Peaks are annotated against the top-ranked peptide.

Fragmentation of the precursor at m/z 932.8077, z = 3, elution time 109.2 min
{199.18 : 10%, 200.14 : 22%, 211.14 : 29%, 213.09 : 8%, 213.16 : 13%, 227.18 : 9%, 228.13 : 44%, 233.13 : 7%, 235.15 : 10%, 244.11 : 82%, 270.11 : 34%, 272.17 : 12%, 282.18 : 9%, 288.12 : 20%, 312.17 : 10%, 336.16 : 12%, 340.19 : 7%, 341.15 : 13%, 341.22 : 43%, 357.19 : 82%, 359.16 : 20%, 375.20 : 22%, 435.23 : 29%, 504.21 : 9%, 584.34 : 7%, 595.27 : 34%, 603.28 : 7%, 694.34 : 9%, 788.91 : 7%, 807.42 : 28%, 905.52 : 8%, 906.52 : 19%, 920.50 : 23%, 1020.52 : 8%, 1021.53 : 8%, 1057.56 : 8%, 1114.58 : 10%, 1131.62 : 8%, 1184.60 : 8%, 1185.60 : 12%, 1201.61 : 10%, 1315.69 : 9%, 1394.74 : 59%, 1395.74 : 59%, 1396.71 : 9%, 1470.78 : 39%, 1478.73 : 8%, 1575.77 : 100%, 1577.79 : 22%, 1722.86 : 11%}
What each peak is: 435.23 y(3) +PYR, 595.27 y(4) +C[Carbamidomethyl], 694.34 y(5) +V, 807.42 y(6) +L, 920.50 y(7) +L, 1057.56 y(8) +H, 1114.58 y(9) +G, 1201.61 y(10) +S, 1478.73 y(12) +YN, 1575.77 y(13) +P, 1722.86 y(14) +F, 288.12 b(3) +GET, 359.16 b(4) +A, 1184.60 y(10)-NH3, 270.11 b(3)-H2O, 341.15 b(4)-H2O, 504.21 b(5)-H2O, 603.28 b(6)-H2O, 1577.79 b(14)-H2O, 336.16 int. TAY, 341.22 int. LLN, 375.20 int. NLF
Ranking:
1. GETAYVLLNLFPYNSGHLLVC[Carbamidomethyl]PYR (99%)
Chemical formula: C130H194N32O35S | Share of listed intensity explained: 44% | Cleavages seen: 13 of 23 | Measured neutral mass: 2795.401 Da | Order not shown by the fragments: G1-T3, Y5-L10, Y13-N14, P22-R24

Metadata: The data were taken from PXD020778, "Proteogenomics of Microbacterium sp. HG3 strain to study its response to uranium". Species sampled: Microbacterium sp. Sample conditions: strain: HG3. Digestion: trypsin. Mass spectrometer: Q Exactive HF.